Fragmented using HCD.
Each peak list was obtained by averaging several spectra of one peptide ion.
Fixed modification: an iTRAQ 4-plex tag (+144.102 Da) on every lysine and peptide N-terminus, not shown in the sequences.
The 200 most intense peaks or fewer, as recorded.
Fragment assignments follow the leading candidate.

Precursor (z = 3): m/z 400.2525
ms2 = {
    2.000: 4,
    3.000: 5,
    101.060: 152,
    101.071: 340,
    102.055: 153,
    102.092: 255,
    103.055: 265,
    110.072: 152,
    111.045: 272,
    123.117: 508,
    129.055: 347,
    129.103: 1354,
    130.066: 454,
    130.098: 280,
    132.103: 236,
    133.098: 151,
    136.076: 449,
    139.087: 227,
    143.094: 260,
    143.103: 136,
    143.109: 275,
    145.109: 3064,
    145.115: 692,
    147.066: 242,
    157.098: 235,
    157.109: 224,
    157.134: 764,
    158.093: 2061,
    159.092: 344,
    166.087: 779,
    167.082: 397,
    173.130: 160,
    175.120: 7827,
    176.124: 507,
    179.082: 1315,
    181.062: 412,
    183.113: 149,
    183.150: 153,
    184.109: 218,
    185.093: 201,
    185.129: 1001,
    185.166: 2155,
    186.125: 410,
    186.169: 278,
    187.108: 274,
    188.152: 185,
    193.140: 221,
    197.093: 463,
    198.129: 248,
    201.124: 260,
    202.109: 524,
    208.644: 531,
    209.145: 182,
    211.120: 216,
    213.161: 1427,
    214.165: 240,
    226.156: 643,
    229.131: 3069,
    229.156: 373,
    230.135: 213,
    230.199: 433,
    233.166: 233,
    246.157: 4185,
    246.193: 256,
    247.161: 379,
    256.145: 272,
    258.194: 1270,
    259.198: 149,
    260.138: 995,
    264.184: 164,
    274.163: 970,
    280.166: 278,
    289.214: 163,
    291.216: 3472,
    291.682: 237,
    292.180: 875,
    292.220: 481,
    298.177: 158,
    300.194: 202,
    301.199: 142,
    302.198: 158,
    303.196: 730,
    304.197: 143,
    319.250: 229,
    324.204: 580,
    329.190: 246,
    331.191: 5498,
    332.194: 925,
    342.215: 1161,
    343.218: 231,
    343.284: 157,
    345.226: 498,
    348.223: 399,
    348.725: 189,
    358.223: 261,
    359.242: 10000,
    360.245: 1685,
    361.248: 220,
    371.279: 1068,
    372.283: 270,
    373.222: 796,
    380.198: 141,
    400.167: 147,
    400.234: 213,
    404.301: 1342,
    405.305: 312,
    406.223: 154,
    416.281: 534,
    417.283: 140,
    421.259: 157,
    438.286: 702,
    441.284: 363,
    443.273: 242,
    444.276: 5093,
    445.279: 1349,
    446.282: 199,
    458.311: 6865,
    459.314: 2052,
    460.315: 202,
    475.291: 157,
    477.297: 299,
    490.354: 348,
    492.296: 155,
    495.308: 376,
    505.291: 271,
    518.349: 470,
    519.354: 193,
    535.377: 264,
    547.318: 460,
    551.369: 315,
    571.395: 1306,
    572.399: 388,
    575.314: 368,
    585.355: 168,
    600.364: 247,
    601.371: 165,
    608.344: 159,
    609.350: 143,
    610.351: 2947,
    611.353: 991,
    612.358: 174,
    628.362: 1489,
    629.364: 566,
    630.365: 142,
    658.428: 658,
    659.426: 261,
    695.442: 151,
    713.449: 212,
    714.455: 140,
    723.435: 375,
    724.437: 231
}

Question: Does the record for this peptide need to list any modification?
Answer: No modification to report.

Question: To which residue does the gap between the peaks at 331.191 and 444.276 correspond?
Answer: gap=113.085; residue=leucine or isoleucine (L/I); residue mass=113.084

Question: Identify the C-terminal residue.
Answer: Arginine, written R.

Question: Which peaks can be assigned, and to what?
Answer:
175.120,y1
246.157,y2
359.242,y3
458.311,y4
571.395,y5
658.428,y6
331.191,b1
444.276,b2
628.362,b4
157.109,y1-H2O
158.093,y1-NH3
229.131,y2-NH3
342.215,y3-NH3
441.284,y4-NH3
610.351,b4-H2O
723.435,b5-H2O
303.196,a1
416.281,a2
600.364,a4
157.098,internal PS-CO
157.134,internal LA-CO
167.082,internal PS-H2O
173.130,internal SL-CO
183.113,internal SL-H2O
185.093,internal PS
185.129,internal LA
185.166,internal LV-CO
201.124,internal SL
213.161,internal LV
280.166,internal LPS-H2O
298.177,internal LPS
300.194,internal SLV
159.092,imm(W)
145.109,whole tag
176.124,y1 isotope
186.169,internal LV-CO isotope
214.165,internal LV isotope
230.135,y2-NH3 isotope
247.161,y2 isotope
304.197,a1 isotope
332.194,b1 isotope
343.218,y3-NH3 isotope
360.245,y3 isotope
361.248,y3 2nd isotope
417.283,a2 isotope
445.279,b2 isotope
446.282,b2 2nd isotope
459.314,y4 isotope
460.315,y4 2nd isotope
572.399,y5 isotope
601.371,a4 isotope
611.353,b4-H2O isotope
612.358,b4-H2O 2nd isotope
629.364,b4 isotope
630.365,b4 2nd isotope
659.426,y6 isotope
724.437,b5-H2O isotope

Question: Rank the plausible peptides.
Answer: WLPSLVLAR
Est. probability: 99%
Alternatives: none